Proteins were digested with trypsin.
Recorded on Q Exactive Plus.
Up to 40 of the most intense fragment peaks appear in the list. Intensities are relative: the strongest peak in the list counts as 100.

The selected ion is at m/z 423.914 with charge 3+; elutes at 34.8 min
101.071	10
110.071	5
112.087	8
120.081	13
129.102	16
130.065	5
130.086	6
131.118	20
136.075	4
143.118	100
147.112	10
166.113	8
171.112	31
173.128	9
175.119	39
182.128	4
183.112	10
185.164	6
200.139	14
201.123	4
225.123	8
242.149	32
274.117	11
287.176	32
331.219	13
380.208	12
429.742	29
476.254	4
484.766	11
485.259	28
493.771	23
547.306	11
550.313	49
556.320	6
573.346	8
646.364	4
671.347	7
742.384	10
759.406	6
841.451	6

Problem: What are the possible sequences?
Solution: AVLQVADLERR
Conf.: 99%

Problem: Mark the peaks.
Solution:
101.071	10 [immonium Q]
110.071	5 [unknown]
112.087	8 [immonium R-NH3]
120.081	13 [unknown]
129.102	16 [unknown]
130.065	5 [unknown]
130.086	6 [unknown]
131.118	20 [unknown]
136.075	4 [unknown]
143.118	100 [a2]
147.112	10 [unknown]
166.113	8 [y2(2+)]
171.112	31 [b2]
173.128	9 [unknown]
175.119	39 [y1]
182.128	4 [unknown]
183.112	10 [unknown]
185.164	6 [unknown]
200.139	14 [unknown]
201.123	4 [unknown]
225.123	8 [unknown]
242.149	32 [internal-LQ]
274.117	11 [unknown]
287.176	32 [y4(2+)]
331.219	13 [y2]
380.208	12 [y6(2+)]
429.742	29 [y7(2+)]
476.254	4 [unknown]
484.766	11 [y8-H2O(2+)]
485.259	28 [y8-NH3(2+)]
493.771	23 [y8(2+)]
547.306	11 [unknown]
550.313	49 [y9(2+)]
556.320	6 [y4-NH3]
573.346	8 [y4]
646.364	4 [unknown]
671.347	7 [y5-NH3]
742.384	10 [y6-NH3]
759.406	6 [y6]
841.451	6 [y7-NH3]